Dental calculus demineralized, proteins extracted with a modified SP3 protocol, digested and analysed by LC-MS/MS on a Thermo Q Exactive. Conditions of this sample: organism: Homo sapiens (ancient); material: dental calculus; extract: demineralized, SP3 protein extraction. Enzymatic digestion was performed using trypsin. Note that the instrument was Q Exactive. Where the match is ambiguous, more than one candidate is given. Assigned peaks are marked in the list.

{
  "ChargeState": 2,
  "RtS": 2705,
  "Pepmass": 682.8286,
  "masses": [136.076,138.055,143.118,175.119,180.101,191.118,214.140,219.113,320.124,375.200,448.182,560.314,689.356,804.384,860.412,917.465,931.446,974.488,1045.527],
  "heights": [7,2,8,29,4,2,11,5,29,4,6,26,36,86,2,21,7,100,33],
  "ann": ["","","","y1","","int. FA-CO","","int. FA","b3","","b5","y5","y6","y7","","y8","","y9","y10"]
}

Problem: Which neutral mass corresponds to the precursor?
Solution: 1363.643 Da = 2 × (m/z − 1.00728).

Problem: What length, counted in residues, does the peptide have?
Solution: 13 residues.

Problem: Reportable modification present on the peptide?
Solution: None.

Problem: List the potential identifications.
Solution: GDFAGIDEGQTVR
Posterior probability: 0.99